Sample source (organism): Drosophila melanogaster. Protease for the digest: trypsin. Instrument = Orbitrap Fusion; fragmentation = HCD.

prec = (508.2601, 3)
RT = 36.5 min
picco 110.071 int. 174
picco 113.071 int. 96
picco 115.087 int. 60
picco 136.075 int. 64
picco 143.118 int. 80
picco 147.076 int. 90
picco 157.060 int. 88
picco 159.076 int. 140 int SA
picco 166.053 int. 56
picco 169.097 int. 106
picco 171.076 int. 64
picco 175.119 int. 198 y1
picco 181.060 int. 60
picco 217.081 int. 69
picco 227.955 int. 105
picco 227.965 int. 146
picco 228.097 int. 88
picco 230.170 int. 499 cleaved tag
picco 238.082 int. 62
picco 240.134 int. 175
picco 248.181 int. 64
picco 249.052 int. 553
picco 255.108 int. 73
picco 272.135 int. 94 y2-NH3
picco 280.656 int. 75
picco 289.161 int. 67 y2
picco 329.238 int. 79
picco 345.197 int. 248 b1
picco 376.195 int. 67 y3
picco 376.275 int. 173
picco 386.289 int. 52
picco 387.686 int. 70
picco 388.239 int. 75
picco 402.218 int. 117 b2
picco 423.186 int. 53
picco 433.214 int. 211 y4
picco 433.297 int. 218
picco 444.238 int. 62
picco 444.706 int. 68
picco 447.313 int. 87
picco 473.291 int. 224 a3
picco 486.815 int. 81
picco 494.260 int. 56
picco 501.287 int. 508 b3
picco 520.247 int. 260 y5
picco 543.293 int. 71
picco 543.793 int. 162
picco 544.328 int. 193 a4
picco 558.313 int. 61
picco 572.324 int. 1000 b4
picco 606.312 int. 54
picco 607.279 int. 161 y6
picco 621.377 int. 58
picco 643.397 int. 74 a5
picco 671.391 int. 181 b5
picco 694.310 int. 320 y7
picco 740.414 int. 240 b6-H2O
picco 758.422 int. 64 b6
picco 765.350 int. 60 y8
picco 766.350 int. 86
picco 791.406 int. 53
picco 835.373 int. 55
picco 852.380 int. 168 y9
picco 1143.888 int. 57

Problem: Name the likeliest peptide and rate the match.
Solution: {"(+229.16)-N(+0.98)GVAVSASSSGSNR": "99%"}

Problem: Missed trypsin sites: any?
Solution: No, none.